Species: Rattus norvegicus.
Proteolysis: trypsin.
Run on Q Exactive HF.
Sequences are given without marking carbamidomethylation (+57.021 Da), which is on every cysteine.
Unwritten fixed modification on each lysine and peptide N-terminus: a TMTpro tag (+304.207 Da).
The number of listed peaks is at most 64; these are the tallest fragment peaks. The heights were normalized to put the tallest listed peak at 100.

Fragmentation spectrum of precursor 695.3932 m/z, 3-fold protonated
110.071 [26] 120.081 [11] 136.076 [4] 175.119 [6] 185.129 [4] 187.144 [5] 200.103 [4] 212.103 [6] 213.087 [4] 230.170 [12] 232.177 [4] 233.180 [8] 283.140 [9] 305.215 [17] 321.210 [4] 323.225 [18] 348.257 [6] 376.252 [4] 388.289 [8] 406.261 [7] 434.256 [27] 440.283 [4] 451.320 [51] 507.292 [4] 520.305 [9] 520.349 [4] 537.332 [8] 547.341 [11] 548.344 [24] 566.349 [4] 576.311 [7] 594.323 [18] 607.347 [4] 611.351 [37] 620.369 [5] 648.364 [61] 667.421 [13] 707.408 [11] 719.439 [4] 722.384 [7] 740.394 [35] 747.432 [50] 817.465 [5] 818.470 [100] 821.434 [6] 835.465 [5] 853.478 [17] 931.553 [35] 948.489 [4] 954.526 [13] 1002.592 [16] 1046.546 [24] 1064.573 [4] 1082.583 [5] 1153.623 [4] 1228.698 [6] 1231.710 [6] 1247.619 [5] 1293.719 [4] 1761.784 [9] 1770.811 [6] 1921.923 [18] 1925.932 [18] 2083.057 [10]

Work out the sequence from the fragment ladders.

The 3+ precursor at m/z 695.3932 corresponds to a neutral mass of 2083.158 Da.

y ladder as read from the C-terminus, with water plus a proton (19.018) as the base:
y1 451.320: +432.302 = K(+304.21)
y2 611.351: +160.031 = C(+57.02)
y3 740.394: +129.043 = E
y4 853.478: +113.084 = L/I
y5 954.526: +101.048 = T
y6 1082.583: +128.057 = Q
y7 1153.623: +71.040 = A
Step from the final y ion to the whole peptide (MH+): 930.54 = a stretch of undetermined residues

We read the b series from the N-terminus, starting from a proton (1.007):
b1 406.261: +405.254 = T with the terminal +304.21
b2 520.305: +114.044 = N
b3 648.364: +128.059 = Q
b4 747.432: +99.068 = V
b5 818.470: +71.038 = A
b6 931.553: +113.083 = L/I
b7 1002.592: +71.039 = A

This spectrum was matched to TNQVAIAQTLECK, which has a computed mass of 2083.159 Da. These steps cannot tell L from I.

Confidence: very high, 99%
Labelled peaks:
y1 451.320
y2 611.351
y3 740.394
y4 853.478
y5 954.526
y6 1082.583
y7 1153.623
b1 406.261
b2 520.305
b3 648.364
b4 747.432
b5 818.470
b6 931.553
b7 1002.592
y2-17 594.323
y3-18 722.384
y4-18 835.465
y6-18 1064.573
a3 620.369
a4 719.439
int AI 185.129
int AQ 200.103
whole tag 305.215